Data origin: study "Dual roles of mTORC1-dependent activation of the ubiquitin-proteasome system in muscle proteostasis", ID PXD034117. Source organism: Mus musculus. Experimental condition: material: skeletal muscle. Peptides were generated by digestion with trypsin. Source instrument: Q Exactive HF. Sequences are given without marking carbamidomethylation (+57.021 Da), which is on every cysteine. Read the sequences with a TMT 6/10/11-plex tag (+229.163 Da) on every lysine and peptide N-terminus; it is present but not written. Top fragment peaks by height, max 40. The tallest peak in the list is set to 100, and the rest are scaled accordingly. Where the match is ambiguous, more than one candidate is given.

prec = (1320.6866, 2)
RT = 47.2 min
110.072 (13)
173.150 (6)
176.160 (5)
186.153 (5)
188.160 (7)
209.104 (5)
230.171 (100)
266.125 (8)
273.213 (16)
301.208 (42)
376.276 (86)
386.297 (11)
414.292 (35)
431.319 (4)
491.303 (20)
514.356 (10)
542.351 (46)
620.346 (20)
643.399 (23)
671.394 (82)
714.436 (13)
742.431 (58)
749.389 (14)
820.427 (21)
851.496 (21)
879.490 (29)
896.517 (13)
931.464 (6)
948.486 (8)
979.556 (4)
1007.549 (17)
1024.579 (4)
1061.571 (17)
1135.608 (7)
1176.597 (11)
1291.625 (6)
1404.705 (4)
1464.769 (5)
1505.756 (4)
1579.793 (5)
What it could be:
#1 ALQEAHQQTLDDLQAEEDK	0.99
Elemental formula: C106[13C]8H184N28[15N]2O41
Calculated mass: 2639.3444 Da
Share of listed intensity explained: 94%
Backbone bonds with an ion: 18 of 18
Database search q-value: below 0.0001
Residues whose order the peaks leave open: none
Matched peaks: 230.17 intact tag, 376.28 y1, 671.39 b4, 742.43 b5, 542.35 b3, 301.21 b1, 414.29 b2, 879.49 b6, 643.40 a4, 851.50 a6, 820.43 y5, 491.30 y2, 620.35 y3, 1007.55 b7, 1061.57 y7, 273.21 a1, 749.39 y4, 714.44 a5, 110.07 imm(H), 1176.60 y8, 386.30 a2, 514.36 a3, 948.49 y6, 266.13 int(HQ), 1135.61 b8, 931.46 y6-NH3, 1291.63 y9, 1579.79 b12, 209.10 int(AH), 1464.77 b11, 1404.71 y10, 979.56 a7, 1505.76 y11